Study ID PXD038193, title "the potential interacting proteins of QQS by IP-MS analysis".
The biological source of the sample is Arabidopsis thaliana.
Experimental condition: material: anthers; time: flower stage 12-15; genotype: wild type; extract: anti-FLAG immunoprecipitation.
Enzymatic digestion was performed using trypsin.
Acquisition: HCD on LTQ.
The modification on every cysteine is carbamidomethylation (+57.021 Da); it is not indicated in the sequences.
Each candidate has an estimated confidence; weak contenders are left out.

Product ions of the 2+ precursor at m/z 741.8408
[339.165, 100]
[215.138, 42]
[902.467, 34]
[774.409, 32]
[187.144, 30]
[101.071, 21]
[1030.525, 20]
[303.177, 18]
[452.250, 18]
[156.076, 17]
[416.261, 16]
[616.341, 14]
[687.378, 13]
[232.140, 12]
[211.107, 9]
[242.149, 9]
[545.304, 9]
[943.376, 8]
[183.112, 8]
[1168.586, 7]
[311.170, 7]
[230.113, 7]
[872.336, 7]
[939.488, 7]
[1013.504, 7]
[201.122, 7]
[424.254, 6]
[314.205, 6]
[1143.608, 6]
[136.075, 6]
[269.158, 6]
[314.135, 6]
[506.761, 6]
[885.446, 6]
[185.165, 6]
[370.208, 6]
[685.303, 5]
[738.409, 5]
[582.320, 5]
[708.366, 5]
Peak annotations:
m/z 872.336: y7
m/z 943.376: y8
m/z 685.303: y12^2
m/z 136.075: imm Y
Best hit: IPTDIAGYMEGCR
Reliability: probable
PTMs: only the fixed ones; Elemental formula: C62H99N17O21S2; Precursor mass error: +1.9 ppm; Intensity explained: 5%; Precursor neutral mass: 1481.667 Da; Order not fixed by the main ion series: P2-I5, G7-R13